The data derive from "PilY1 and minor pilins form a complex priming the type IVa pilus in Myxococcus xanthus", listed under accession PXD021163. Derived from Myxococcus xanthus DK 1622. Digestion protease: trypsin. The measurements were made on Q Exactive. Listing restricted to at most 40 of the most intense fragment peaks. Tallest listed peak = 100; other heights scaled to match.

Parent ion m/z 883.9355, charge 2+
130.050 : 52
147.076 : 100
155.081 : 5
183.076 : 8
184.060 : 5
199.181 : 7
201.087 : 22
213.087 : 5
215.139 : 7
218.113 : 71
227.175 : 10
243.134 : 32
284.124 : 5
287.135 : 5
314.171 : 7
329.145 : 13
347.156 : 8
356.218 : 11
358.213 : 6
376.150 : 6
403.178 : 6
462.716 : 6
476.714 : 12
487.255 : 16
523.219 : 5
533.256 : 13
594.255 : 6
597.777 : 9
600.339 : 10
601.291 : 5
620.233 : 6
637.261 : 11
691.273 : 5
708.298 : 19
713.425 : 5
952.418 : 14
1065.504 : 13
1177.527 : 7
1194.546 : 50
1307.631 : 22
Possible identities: {"APDYFNPFLELLEAQ": "98%"}
PTMs: none
Monoisotopic mass: 1765.8563 Da
Mass error: +0.1 ppm
Share of listed intensity explained: 87%
Bond coverage: 10 of 14
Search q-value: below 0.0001
Species: Myxococcus xanthus
Ion assignments:
- 130.05: y1-NH3
- 147.08: y1
- 199.18: int. LL-CO
- 201.09: y2-NH3
- 213.09: int. PD
- 215.14: int. LE-CO
- 218.11: y2
- 227.18: int. LL
- 243.13: int. LE
- 284.12: b3
- 314.17: int. LEA
- 329.15: y3-H2O
- 347.16: y3
- 356.22: int. LEL
- 358.21: int. PFL
- 376.15: int. PDY
- 487.26: int. PFLE
- 523.22: int. PDYF
- 594.26: b5
- 600.34: int. PFLEL
- 637.26: int. PDYFN
- 691.27: b6-NH3
- 708.30: b6
- 713.43: int. PFLELL
- 952.42: b8
- 1065.50: b9
- 1177.53: b10-NH3
- 1194.55: b10
- 1307.63: b11